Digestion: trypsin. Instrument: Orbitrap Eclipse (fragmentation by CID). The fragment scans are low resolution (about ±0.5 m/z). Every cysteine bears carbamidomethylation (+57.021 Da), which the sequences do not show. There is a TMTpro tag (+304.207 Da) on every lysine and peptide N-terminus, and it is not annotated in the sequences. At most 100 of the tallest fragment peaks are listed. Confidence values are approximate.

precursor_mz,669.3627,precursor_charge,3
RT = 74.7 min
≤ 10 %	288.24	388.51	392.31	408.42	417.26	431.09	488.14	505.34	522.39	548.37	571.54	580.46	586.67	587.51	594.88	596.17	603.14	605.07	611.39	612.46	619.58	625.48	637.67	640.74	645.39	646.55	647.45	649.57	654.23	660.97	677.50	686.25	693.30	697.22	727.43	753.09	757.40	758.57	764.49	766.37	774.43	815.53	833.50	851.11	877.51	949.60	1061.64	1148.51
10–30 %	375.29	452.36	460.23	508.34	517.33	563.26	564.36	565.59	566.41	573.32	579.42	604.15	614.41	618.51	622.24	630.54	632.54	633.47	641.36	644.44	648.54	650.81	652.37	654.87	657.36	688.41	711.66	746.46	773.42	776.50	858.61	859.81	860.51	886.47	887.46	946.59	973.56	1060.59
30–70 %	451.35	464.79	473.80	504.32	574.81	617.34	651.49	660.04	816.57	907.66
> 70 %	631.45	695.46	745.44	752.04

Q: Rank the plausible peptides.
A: SPQESLSDLGAIESLR
Probability: 0.99

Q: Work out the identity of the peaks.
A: 288.24 = y2; 375.29 = y3; 392.31 = b1; 473.80 = b6^2+; 504.32 = y4; 505.34 = y4 isotope; 574.81 = b8^2+; 587.51 = y11^2+; 617.34 = y5 or b3; 660.04 = b10^2+; 688.41 = y6; 695.46 = y13^2+ or b11^2+; 727.43 = y7-18; 745.44 = y7; 752.04 = b12^2+; 816.57 = b13^2+; 833.50 = b5; 851.11 = b14-18^2+; 858.61 = y8; 907.66 = b15-18^2+; 946.59 = b6; 973.56 = y9; 1060.59 = y10; 1061.64 = y10 isotope; 1148.51 = b8

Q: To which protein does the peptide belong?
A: Syndetin (VPS50, Q96JG6), residues 15 to 30.

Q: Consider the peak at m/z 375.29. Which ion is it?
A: You are looking at y3 at m/z 375.29, which corresponds to the last 3 residues (SLR), charge 1+.

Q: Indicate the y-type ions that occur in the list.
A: y2, y3, y4, y6, y7, y8, y9, y10 and y11.